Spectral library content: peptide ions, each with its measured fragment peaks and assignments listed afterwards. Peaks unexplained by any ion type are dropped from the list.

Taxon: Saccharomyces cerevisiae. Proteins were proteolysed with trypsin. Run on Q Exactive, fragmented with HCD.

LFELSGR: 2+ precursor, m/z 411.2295
86.097 ... 100 (imm(L/I)), 120.081 ... 56 (imm(F)), 175.119 ... 8 (y1), 233.165 ... 44 (a2), 261.159 ... 5 (b2), 319.173 ... 5 (y3), 432.256 ... 21 (y4), 543.289 ... 5 (y5-H2O), 561.298 ... 47 (y5), 708.366 ... 13 (y6)
Estimated confidence: 98%

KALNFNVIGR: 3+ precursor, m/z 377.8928
84.081 ... 49 (imm(K-NH3)), 86.097 ... 83 (imm(L/I)), 87.056 ... 26 (imm(N)), 120.081 ... 100 (imm(F)), 158.093 ... 8 (y1-NH3), 175.119 ... 40 (y1), 215.113 ... 17 (y2-NH3), 232.140 ... 79 (y2), 262.117 ... 7 (int(NF)), 313.224 ... 9 (b3)
345.224 ... 88 (y3), 410.239 ... 34 (b4-NH3), 427.265 ... 18 (b4), 444.290 ... 28 (y4), 574.335 ... 14 (b5), 671.346 ... 6 (b6-NH3)
Estimated confidence: 99%

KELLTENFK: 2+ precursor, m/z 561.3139
84.081 ... 83 (imm(K-NH3)), 86.097 ... 18 (imm(L/I)), 101.108 ... 4 (a1), 120.081 ... 7 (imm(F)), 129.102 ... 100 (y1-H2O), 130.086 ... 6 (y1-NH3), 147.112 ... 30 (y1), 240.133 ... 21 (b2-H2O), 258.145 ... 5 (b2), 408.219 ... 8 (y3)
552.797 ... 7 (precursor-NH3++), 638.309 ... 16 (y5), 751.390 ... 16 (y6), 864.473 ... 27 (y7), 993.519 ... 21 (y8)
Estimated confidence: 99%